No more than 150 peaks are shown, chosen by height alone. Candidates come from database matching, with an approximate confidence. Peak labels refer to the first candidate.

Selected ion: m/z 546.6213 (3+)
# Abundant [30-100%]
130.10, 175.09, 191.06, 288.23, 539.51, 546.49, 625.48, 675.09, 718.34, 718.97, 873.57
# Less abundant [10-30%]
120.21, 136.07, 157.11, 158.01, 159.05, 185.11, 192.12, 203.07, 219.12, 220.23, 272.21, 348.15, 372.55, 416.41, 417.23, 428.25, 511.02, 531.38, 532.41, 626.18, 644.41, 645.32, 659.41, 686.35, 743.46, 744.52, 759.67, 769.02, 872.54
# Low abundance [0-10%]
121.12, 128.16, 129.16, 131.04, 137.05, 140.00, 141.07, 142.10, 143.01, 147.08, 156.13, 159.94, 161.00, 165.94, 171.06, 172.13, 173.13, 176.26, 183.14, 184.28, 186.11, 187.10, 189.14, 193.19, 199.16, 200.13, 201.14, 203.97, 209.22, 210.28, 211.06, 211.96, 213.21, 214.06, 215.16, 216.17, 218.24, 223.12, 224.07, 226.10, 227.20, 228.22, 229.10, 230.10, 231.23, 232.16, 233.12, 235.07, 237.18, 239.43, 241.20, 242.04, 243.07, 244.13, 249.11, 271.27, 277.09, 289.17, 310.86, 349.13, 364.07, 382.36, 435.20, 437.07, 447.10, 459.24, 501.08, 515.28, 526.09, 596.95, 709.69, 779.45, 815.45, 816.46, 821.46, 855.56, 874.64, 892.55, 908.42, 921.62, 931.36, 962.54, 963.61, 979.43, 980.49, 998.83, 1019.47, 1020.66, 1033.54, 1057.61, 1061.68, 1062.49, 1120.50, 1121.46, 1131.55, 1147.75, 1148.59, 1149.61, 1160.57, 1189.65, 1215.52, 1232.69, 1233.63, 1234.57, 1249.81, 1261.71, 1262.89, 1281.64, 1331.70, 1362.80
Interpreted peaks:
136.07 → imm Y
157.11 → y1-H2O
175.09 → y1
185.11 → b2-H2O
203.07 → b2
271.27 → y2-NH3
272.21 → b3-H2O
288.23 → y2
417.23 → y3
428.25 → b5-H2O
539.51 → y8^2
596.95 → y9^2
625.48 → y10^2
659.41 → y5
675.09 → y11^2
718.34 → y12^2
769.02 → y13^2
921.62 → y7
979.43 → b9
980.49 → b9 13C
Shortlist:
* TTSVGDRYVLEELR	firm
Mods: none
Error: +0.0 ppm
Bond coverage: 11 of 13
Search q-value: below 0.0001
Protein match: Phosphoglucosamine mutase (glmM, A0QSQ1)
Location: 311-324

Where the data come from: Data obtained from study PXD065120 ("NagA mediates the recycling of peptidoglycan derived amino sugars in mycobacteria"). Sample origin: Mycolicibacterium smegmatis. Proteins were proteolysed with trypsin. Instrument = Orbitrap Fusion. Fragment masses are of low resolution, good to about 0.5 m/z.